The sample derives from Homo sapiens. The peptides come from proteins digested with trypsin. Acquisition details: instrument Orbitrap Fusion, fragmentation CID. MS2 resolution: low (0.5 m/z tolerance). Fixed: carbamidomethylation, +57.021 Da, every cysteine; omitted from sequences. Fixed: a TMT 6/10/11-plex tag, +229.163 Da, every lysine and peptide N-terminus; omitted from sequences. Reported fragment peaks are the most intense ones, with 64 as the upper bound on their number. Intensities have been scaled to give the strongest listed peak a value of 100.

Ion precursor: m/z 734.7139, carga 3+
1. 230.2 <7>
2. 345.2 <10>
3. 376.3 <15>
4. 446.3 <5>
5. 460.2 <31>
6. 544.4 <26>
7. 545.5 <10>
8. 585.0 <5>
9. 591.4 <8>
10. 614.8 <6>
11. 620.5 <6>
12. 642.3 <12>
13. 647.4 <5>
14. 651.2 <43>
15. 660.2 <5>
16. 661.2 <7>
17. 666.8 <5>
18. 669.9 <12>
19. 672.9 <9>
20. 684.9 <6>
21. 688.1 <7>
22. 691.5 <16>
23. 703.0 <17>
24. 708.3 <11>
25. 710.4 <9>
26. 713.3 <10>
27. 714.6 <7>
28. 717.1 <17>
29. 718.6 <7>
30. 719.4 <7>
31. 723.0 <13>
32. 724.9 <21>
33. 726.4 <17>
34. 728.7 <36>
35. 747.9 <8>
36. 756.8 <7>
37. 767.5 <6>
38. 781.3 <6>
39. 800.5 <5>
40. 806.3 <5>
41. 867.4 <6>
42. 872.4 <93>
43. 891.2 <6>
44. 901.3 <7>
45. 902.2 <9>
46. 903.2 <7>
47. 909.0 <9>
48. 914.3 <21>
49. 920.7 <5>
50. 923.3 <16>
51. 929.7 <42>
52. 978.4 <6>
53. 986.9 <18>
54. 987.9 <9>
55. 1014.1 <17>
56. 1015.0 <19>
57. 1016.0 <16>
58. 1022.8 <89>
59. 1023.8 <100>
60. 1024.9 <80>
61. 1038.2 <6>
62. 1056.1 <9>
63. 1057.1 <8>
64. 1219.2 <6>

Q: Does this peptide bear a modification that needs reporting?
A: No reportable modification.

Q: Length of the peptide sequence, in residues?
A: The peptide has 16 residues.

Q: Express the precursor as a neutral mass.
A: Result 2201.120 Da; calc: (m/z − 1.00728) × 3.

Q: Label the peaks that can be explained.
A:
376.3  y1
544.4  y3
647.4  y9++
872.4  y14++
929.7  y15++
345.2  b1
460.2  b2
914.3  b15++
710.4  y5-H2O
747.9  y11-NH3++ or y11-H2O++
545.5  y3 isotope

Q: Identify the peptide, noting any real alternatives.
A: DDGSSMSFYVRPSPAK (prob. 99%)

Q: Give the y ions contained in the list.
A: y1, y3, y9, y14 and y15.

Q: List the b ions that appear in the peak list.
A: b1, b2 and b15.